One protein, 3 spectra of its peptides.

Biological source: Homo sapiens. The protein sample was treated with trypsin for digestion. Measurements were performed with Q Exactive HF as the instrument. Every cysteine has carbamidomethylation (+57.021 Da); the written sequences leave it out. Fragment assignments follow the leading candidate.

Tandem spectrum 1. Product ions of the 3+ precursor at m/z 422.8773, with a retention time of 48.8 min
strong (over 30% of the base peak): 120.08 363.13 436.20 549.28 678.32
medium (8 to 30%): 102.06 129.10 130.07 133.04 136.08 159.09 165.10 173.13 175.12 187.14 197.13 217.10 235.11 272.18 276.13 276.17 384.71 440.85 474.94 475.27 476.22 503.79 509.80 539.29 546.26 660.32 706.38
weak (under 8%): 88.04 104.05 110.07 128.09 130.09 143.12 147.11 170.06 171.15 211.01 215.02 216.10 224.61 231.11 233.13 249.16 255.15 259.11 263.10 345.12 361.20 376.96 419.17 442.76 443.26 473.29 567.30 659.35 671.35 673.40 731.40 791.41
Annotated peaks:
102.06: Imm-E
104.05: Imm-M
133.04: Imm-C(cam)
175.12: y1
216.10: b2
276.17: y2
345.12: b3-H2O
363.13: b3
419.17: y3-NH3
436.20: y3
476.22: b4
549.28: y4
660.32: y5-H2O
678.32: y5
791.41: y6
Putative IDs:
1. NTM[Oxidation]ILEICTR (99%)

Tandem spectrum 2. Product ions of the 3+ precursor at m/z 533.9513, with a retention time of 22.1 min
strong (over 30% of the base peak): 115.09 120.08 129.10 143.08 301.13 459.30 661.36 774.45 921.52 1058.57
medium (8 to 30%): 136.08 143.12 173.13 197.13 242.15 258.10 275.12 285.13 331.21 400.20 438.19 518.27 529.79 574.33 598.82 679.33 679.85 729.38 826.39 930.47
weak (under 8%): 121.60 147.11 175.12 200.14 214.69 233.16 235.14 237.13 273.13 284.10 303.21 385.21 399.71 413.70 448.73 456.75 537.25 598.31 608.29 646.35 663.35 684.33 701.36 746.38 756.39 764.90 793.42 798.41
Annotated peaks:
115.09: a2
120.08: Imm-F
129.10: y1-H2O
136.08: Imm-Y
143.08: b2
147.11: y1
242.15: b3
273.13: internal-YH-CO
275.12: internal-HH
285.13: internal-HF
301.13: internal-YH
303.21: y2
400.20: internal-VYH
413.70: b7++
438.19: internal-YHH
459.30: y4
529.79: y9++
537.25: internal-VYHH
574.33: y5
598.31: y10++
661.36: y6
679.33: b6
679.85: y11++
729.38: y12++
756.39: y13-NH3++
764.90: y13++
774.45: y7
798.41: a7
826.39: b7
921.52: y8
1058.57: y9
Putative IDs:
1. AAVYHHFISDGVRK (99%)

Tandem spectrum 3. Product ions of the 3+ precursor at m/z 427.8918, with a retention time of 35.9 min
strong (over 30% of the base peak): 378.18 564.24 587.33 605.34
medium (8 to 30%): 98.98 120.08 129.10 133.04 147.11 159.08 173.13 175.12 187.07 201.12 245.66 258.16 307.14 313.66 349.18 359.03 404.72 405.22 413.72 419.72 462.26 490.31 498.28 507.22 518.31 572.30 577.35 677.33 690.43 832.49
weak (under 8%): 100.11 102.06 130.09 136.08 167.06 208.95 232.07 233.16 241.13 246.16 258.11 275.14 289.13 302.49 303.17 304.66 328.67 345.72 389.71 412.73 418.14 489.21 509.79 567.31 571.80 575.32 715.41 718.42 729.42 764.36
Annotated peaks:
102.06: Imm-E
120.08: Imm-F
129.10: y1-H2O
130.09: y1-NH3
133.04: Imm-C(cam)
147.11: y1
159.08: internal-GE-CO
173.13: internal-IS-CO
187.07: internal-GE
201.12: internal-IS
232.07: internal-AC
241.13: b2-NH3
258.11: internal-GEA
258.16: b2
289.13: y2-H2O
303.17: b5++
307.14: y2
378.18: y3
405.22: b3
418.14: internal-GEAC
489.21: y4-H2O
490.31: a4
507.22: y4
518.31: b4
564.24: y5
577.35: a5
587.33: b5-H2O
605.34: b5
677.33: y6
690.43: a6
718.42: b6
764.36: y7
Putative IDs:
1. TRFISLGEACK (99%)

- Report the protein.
  Complement C3 (C3, P01024).